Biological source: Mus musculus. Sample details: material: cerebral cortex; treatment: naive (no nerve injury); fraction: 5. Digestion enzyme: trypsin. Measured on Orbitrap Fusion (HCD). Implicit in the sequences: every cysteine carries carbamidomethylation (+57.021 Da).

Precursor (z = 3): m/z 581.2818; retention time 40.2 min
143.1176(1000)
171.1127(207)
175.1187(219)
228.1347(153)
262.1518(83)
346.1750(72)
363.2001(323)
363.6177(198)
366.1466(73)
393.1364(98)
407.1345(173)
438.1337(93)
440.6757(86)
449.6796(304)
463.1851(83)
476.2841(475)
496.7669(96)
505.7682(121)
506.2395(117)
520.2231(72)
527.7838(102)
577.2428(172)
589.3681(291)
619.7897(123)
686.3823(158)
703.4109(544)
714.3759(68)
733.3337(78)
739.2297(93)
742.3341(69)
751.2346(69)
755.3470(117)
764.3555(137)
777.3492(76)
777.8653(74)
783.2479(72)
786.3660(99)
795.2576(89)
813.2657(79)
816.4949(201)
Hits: {"GLGTDEDSILNLLTSR + a calcium ion in place of two protons (+37.947 Da) (site open)": "high, 90%"}
Neutral mass: 1740.824 Da
Matched peaks:
143.1176(1000) (a(2)+)
171.1127(207) (b(2)+)
175.1187(219) (y(1)+)
228.1347(153) (b(3)+)
262.1518(83) (y(2)+)
346.1750(72) (y(3)-NH3+)
363.2001(323) (y(3)+)
363.6177(198) (unassigned)
366.1466(73) (unassigned)
393.1364(98) (unassigned)
407.1345(173) (unassigned)
438.1337(93) (unassigned)
440.6757(86) (unassigned)
449.6796(304) (unassigned)
463.1851(83) (unassigned)
476.2841(475) (y(4)+)
496.7669(96) (unassigned)
505.7682(121) (unassigned)
506.2395(117) (unassigned)
520.2231(72) (unassigned)
527.7838(102) (unassigned)
577.2428(172) (unassigned)
589.3681(291) (y(5)+)
619.7897(123) (unassigned)
686.3823(158) (y(6)-NH3+)
703.4109(544) (y(6)+)
714.3759(68) (unassigned)
733.3337(78) (unassigned)
739.2297(93) (unassigned)
742.3341(69) (unassigned)
751.2346(69) (unassigned)
755.3470(117) (unassigned)
764.3555(137) (unassigned)
777.3492(76) (unassigned)
777.8653(74) (unassigned)
783.2479(72) (unassigned)
786.3660(99) (y(14)++)
795.2576(89) (unassigned)
813.2657(79) (b(8)+)
816.4949(201) (y(7)+)